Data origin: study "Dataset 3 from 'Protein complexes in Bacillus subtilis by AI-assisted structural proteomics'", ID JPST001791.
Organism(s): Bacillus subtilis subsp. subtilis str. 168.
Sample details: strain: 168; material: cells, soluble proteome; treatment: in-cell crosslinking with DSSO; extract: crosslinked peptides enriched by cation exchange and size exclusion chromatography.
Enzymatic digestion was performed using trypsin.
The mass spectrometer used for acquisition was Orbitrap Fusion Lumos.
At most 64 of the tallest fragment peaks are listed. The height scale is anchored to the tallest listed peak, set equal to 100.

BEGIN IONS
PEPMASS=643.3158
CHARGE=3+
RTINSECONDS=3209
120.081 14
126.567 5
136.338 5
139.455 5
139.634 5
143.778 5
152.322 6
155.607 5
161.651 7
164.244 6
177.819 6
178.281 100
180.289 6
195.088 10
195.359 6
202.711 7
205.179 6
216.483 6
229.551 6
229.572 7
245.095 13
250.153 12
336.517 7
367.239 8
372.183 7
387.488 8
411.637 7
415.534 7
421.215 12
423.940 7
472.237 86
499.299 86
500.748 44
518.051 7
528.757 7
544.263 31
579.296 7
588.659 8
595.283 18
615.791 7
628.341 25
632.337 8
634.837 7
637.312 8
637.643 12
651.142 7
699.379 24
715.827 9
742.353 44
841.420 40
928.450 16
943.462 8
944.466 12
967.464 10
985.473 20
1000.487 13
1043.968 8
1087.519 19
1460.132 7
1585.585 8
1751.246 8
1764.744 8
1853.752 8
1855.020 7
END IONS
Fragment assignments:
120.081: imm. F
195.088: b(2)
245.095: internal PM[Oxidation]
250.153: y(4) 2+
421.215: b(8) 2+
472.237: y(8) 2+
499.299: y(4)
500.748: y(9) 2+
544.263: y(10) 2+
595.283: b(6)
628.341: y(5)
637.312: precursor-H2O 3+
637.643: precursor-NH3 3+
699.379: y(6)
742.353: b(7)
841.420: b(8)
928.450: b(9)
943.462: y(8)
967.464: b(10)-H2O
985.473: b(10)
1000.487: y(9)
1087.519: y(10)
Candidate peptides: {"GHTDIAFVSGPM[Oxidation]AEPINR": 0.99}
Modifications: oxidation on M12
Chemical formula: C83H130N24O27S
Bond coverage: 9 of 17
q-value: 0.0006
Precursor neutral mass: 1926.926 Da